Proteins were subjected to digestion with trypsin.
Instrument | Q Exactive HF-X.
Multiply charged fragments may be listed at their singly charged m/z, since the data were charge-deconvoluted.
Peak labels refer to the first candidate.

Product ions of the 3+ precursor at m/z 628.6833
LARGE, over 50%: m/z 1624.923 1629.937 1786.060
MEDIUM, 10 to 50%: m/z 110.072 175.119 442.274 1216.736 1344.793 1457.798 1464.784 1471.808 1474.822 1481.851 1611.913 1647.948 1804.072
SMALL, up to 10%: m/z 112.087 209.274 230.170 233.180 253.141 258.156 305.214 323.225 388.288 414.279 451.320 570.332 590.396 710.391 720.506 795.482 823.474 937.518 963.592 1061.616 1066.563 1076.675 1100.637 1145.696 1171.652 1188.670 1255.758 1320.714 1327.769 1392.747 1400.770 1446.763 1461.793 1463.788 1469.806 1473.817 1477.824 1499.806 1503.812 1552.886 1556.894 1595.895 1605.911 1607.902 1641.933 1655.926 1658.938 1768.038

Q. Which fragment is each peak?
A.
- y1, 175.12
- y3, 720.51
- y5, 963.59
- y6, 1076.68
- b1, 442.27
- b2, 570.33
- y2-NH3, 590.40
- y7-H3PO4, 1145.70
- y8-H3PO4, 1216.74
- y9-H3PO4, 1344.79
- b4-H3PO4, 710.39
- b5-H3PO4, 823.47
- b6-H3PO4, 937.52
- b7-H3PO4, 1066.56
- a1, 414.28
- H immonium, 110.07
- R-NH3 immonium, 112.09
- intact tag, 305.21

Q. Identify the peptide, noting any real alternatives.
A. [TMTpro]-HQAS[Phospho]INELK[TMTpro]R (confidence 0.99)

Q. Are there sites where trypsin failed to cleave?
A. Uncut after K9; total 1.